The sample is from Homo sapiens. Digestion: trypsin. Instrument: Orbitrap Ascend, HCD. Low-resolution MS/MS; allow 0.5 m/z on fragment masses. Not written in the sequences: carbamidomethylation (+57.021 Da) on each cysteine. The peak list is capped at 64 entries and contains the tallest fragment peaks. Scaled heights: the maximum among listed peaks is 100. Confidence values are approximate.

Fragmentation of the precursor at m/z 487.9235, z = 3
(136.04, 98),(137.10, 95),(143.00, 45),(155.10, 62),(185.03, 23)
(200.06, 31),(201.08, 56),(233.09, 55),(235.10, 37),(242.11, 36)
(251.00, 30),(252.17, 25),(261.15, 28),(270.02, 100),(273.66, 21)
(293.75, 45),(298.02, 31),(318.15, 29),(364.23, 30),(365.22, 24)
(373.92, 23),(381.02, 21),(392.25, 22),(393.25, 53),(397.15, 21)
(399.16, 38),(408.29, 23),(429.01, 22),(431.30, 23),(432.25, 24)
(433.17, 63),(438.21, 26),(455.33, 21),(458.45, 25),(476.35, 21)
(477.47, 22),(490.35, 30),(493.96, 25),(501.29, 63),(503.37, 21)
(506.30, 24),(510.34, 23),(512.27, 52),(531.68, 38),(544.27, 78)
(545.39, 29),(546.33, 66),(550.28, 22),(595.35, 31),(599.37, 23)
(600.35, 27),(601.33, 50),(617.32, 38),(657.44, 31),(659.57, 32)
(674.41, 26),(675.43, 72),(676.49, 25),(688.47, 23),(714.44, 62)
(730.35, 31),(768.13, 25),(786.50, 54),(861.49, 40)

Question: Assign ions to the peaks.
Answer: y1 (155.10), y2 (270.02), y3 (433.17), y4 (546.33), y4(2+) (273.66), y5 (675.43), b3 (399.16), b3(2+) (200.06), b4 (512.27), b8-18(2+) (506.30), Y immonium (136.04), y5 isotope (676.49)

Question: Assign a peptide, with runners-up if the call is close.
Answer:
1. FK[Label:13C(6)15N(2)]DIFQEIYDK[Label:13C(6)15N(2)]: high

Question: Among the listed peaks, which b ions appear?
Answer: b3 and b4.